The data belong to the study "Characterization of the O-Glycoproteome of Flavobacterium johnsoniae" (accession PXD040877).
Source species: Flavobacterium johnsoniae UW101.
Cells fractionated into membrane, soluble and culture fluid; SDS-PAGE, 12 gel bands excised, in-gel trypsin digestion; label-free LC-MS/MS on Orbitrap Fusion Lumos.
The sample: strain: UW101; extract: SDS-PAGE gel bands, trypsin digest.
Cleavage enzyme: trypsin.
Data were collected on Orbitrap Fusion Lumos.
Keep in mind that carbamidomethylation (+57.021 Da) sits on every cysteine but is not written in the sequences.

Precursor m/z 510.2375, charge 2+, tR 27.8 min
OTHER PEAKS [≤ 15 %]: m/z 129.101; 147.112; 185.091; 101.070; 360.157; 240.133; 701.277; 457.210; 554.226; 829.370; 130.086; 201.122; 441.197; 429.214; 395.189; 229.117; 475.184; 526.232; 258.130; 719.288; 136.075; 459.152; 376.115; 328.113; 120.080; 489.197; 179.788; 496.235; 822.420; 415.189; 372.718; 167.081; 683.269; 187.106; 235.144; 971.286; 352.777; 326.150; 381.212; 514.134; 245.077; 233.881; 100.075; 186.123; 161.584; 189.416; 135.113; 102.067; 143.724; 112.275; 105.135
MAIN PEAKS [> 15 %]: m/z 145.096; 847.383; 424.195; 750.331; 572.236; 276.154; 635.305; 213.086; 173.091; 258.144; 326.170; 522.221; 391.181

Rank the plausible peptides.
TAPDLMDEK
Estimated confidence: 0.99
Could also be: none

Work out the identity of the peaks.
{"y1-H2O": 129.101, "y1-NH3": 130.086, "a2": 145.096, "y1": 147.112, "b2": 173.091, "internal-PD-CO": 185.091, "internal-DL-CO": 201.122, "internal-PD": 213.086, "internal-DL": 229.117, "internal-DE": 245.077, "y2-H2O": 258.144, "y2": 276.154, "internal-PDL": 326.170, "internal-DLM": 360.157, "internal-MDE": 376.115, "y3": 391.181, "y7-H2O^2": 415.189, "y7^2": 424.195, "internal-PDLM": 457.210, "internal-DLMD": 475.184, "internal-LMDE": 489.197, "y4": 522.221, "internal-PDLMD": 572.236, "y5": 635.305, "internal-PDLMDE": 701.277, "y6": 750.331, "y7-H2O": 829.370, "y7": 847.383}

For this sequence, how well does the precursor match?
The mass error is -3.6 ppm, as the calculated m/z is 510.2393.